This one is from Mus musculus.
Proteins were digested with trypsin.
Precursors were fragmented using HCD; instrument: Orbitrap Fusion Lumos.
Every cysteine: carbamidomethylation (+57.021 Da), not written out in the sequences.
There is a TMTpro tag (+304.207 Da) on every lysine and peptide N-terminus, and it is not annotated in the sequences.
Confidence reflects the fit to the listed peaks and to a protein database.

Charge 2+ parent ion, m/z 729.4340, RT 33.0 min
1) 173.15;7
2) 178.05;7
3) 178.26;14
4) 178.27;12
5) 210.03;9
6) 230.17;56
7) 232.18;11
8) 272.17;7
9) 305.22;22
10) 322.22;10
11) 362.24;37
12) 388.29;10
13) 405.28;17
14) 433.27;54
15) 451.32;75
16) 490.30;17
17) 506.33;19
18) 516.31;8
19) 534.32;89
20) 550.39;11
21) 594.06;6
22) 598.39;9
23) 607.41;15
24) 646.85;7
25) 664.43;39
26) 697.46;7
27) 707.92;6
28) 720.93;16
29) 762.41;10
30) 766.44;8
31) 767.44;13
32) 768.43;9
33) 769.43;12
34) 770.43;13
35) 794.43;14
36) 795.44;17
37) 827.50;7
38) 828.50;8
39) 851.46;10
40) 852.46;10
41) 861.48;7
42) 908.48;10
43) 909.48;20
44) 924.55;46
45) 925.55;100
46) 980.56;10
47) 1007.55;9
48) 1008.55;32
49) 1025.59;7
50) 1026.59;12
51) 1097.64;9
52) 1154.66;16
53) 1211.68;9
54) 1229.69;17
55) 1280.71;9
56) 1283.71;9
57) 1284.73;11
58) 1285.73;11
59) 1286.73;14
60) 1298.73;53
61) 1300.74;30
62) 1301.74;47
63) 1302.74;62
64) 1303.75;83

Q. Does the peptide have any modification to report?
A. The answer is no.

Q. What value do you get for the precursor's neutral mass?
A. Mass (neutral) 1456.853 Da, computed as (m/z − 1.00728) × 2.

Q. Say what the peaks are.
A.
534.32  b3
451.32  y1
433.27  b2
924.55  y6
664.43  y4
362.24  b1
305.22  intact tag
506.33  a3
405.28  a2
607.41  y3
794.43  b5
550.39  y2
852.46  b6 M+1
851.46  b6
908.48  b7
1007.55  b8
516.31  b3-H2O
827.50  y5

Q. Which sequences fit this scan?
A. GATPYGGVK
Conf.: very strong, 99%